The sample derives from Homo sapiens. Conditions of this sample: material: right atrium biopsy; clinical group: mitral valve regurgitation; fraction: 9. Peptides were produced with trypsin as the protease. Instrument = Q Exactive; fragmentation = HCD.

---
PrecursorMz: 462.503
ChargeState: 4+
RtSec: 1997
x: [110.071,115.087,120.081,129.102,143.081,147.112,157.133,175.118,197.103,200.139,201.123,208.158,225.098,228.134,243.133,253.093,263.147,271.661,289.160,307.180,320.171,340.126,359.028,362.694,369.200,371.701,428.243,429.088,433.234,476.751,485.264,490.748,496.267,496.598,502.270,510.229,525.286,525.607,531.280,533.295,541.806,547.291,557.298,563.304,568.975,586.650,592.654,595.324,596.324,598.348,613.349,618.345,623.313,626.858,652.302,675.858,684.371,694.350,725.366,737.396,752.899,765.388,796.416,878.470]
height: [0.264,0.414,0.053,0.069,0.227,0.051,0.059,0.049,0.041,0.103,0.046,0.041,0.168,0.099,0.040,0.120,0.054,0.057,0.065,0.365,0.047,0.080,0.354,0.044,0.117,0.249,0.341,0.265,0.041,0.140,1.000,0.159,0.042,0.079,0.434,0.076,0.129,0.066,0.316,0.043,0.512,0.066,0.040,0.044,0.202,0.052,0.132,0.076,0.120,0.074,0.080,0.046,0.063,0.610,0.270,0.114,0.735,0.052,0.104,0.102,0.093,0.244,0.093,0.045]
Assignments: 110.07 = imm. H | 115.09 = a2 | 143.08 = b2 | 175.12 = y1 | 197.10 = internal SH-CO | 200.14 = internal LN-CO | 201.12 = internal LS | 225.10 = internal SH | 228.13 = internal LN | 243.13 = internal LE | 253.09 = internal HD | 263.15 = y5-NH3^2+ | 271.66 = y5^2+ | 289.16 = y3 | 307.18 = y6^2+ | 340.13 = internal SHD | 362.69 = y7-H2O^2+ | 371.70 = y7^2+ | 428.24 = y8^2+ | 476.75 = y9-NH3^2+ | 485.26 = y9^2+ | 502.27 = y14^3+ | 525.29 = y5-NH3 | 531.28 = y15^3+ | 533.30 = y10-NH3^2+ | 541.81 = y10^2+ | 568.98 = y16^3+ | 592.65 = y17^3+ | 596.32 = y6-NH3 | 598.35 = y11^2+ | 613.35 = y6 | 618.35 = y12-NH3^2+ | 626.86 = y12^2+ | 652.30 = b7 | 675.86 = y13-NH3^2+ | 684.37 = y13^2+ | 725.37 = y7-NH3 | 737.40 = a8 | 752.90 = y14^2+ | 765.39 = b8 | 796.42 = y15^2+ | 878.47 = b9
Best hit: AALSHDGILNLEAPRGGR
Match probability: 0.99
PTMs: none
Bonds covered: 15 of 17
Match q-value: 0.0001
Source protein: Heat shock protein beta-2 (HSPB2, Q16082)
Position in protein: 134-151
Observed mass: 1845.983 Da
Stretches of unproven order: P14-R15